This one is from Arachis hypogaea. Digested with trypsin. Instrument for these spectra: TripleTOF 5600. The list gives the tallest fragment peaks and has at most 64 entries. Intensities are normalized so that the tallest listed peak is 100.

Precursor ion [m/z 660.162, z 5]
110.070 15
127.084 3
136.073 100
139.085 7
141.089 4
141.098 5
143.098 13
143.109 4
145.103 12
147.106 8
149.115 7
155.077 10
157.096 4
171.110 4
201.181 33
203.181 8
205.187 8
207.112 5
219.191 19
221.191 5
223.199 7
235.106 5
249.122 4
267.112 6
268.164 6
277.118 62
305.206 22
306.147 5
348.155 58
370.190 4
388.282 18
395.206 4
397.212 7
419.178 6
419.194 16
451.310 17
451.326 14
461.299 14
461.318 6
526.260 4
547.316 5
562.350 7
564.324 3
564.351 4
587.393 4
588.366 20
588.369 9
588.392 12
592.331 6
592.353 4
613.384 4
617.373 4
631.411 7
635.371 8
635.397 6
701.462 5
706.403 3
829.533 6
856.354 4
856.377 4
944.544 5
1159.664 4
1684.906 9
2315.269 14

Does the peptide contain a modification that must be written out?
Yes, it carries acetylation on the N-terminus, an iTRAQ 8-plex tag on K6, an iTRAQ 8-plex tag on K9 and an iTRAQ 8-plex tag on K21.

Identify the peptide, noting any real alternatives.
[+42.0106]-AYAAMK[+304.2054]PTK[+304.2054]PGLEESQDQIHK[+304.2054]
ID confidence: 0.99

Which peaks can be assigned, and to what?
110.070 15 imm. H
127.084 3 none
136.073 100 imm. Y
139.085 7 none
141.089 4 none
141.098 5 none
143.098 13 none
143.109 4 none
145.103 12 none
147.106 8 none
149.115 7 none
155.077 10 none
157.096 4 none
171.110 4 none
201.181 33 none
203.181 8 none
205.187 8 none
207.112 5 int. YA-CO
219.191 19 none
221.191 5 none
223.199 7 none
235.106 5 int. YA
249.122 4 a2
267.112 6 none
268.164 6 int. PGL
277.118 62 b2
305.206 22 none
306.147 5 int. YAA
348.155 58 b3
370.190 4 none
388.282 18 none
395.206 4 none
397.212 7 int. PGLE
419.178 6 none
419.194 16 b4
451.310 17 none
451.326 14 y1
461.299 14 none
461.318 6 none
526.260 4 none
547.316 5 none
562.350 7 none
564.324 3 none
564.351 4 int. MK[+304.2054]
587.393 4 none
588.366 20 none
588.369 9 y2
588.392 12 none
592.331 6 none
592.353 4 none
613.384 4 none
617.373 4 none
631.411 7 int. K[+304.2054]PT
635.371 8 none
635.397 6 none
701.462 5 y3
706.403 3 y13(3+)
829.533 6 y4
856.354 4 none
856.377 4 none
944.544 5 y5
1159.664 4 none
1684.906 9 y12
2315.269 14 y15

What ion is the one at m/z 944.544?
For m/z 944.544, the assignment is y5: the last 5 residues (DQIHK), charge 1+.

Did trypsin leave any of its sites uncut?
No.